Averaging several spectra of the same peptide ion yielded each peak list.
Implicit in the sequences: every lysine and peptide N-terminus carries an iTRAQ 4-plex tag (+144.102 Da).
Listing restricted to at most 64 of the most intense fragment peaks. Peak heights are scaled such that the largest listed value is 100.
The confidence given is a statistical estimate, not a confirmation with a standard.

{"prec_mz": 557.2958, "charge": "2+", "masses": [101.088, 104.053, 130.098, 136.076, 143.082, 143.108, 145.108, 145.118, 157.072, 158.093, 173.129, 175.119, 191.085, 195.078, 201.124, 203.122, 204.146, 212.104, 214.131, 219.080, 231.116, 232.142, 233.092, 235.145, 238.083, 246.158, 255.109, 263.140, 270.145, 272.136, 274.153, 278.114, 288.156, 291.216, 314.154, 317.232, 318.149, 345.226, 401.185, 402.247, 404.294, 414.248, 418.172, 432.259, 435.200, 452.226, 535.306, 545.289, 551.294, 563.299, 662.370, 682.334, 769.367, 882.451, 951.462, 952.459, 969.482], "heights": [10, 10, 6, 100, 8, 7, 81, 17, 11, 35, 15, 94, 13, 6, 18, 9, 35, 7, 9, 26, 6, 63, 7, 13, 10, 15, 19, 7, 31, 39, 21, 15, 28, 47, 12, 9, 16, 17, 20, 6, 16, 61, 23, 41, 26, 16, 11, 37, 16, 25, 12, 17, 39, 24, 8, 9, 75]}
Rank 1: SLSMVYNR
Confidence in the match: secure, 99%
Next best: nothing close
Modified residues: only the fixed ones | Molecular formula: C45[13C]3H80N13[15N]O14S | Monoisotopic mass: 1112.5770 Da | Explained intensity: 69% | Backbone bonds with an ion: 6 of 7 | Protein: ATP synthase gamma chain 1, chloroplastic (ATPC1, Q01908) | Species: Arabidopsis thaliana | Order not fixed by the main ion series: Y6-N7
Ions assigned:
- y1 +R, 175.119
- y3 +YN, 452.226
- y4 +V, 551.294
- y5 +M, 682.334
- y6 +S, 769.367
- y7 +L, 882.451
- b1 +S, 232.142
- b2 +L, 345.226
- b3 +S, 432.259
- b4 +M, 563.299
- b5 +V, 662.370
- y1-NH3, 158.093
- y2-NH3, 272.136
- y3-NH3, 435.200
- b3-H2O, 414.248
- b4-H2O, 545.289
- a1, 204.146
- a2, 317.232
- a4, 535.306
- internal-LS-CO, 173.129
- internal-SM-CO, 191.085
- internal-LS, 201.124
- internal-MV-CO, 203.122
- internal-SM, 219.080
- internal-MV, 231.116
- internal-VY-CO, 235.145
- internal-VY, 263.140
- internal-YN, 278.114
- internal-SMV, 318.149
- imm M, 104.053
- imm Y, 136.076
- whole tag, 145.108

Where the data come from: The sample was prepared from Arabidopsis thaliana. Fragmentation was carried out by HCD.